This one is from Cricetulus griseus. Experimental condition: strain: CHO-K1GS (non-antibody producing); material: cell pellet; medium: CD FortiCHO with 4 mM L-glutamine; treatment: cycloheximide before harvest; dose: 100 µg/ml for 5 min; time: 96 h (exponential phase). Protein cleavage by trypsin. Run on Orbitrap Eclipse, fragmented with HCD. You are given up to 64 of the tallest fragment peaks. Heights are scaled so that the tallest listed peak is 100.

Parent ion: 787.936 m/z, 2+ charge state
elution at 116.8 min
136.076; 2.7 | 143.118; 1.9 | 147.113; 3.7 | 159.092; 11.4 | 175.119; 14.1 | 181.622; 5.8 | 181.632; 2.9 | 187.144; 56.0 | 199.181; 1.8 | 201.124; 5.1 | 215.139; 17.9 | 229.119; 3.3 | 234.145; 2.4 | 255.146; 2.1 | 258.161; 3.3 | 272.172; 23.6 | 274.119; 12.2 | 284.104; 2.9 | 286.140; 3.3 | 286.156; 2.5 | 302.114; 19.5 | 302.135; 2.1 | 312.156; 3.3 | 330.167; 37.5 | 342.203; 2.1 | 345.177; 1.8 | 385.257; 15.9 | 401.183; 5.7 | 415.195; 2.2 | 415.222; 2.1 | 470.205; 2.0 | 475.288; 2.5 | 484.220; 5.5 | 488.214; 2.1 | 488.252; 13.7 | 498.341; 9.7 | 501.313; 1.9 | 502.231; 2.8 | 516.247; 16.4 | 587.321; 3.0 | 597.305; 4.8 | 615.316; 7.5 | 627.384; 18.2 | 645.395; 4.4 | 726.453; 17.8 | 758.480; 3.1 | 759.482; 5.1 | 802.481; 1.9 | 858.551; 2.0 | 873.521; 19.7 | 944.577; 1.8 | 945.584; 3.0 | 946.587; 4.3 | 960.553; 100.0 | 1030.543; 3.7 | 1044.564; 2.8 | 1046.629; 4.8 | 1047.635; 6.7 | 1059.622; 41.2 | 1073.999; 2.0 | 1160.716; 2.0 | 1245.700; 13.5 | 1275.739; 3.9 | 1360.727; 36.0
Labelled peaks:
y1+: 175.119
y2+: 272.172
y3+: 385.257
y4+: 498.341
y5+: 627.384
y6+: 726.453
y7+: 873.521
y8+: 960.553
y9+: 1059.622
y10+: 1245.700
y11+: 1360.727
b2+: 215.139
b3+: 330.167
b4+: 516.247
b5+: 615.316
y2-NH3+: 255.146
b3-H2O+: 312.156
b5-H2O+: 597.305
a2+: 187.144
a4+: 488.252
a5+: 587.321
ID internal: 229.119
WV-CO internal: 258.161
DW-CO internal: 274.119
WV internal: 286.156
DW internal: 302.114
VEI internal: 342.203
DWV internal: 401.183
DWVS internal: 488.214
immonium W: 159.092
Sequence: TIDWVSFVEIIPR
Probability: 0.99
Mods: none
Theoretical neutral mass: 1573.8504 Da
Matched intensity: 83%
Cleavages seen: 11 of 12
Stretches of unproven order: T1-I2
Another precursor seems to contribute: LSVDLTSVLGLLQSK, charge 2, m/z 786.97; its peaks: y1+ 147.113, b2+ 201.124, y2+ 234.145, b4+ 415.222, y4+ 475.288, y6+ 645.395, y7+ 758.480, y9+ 944.577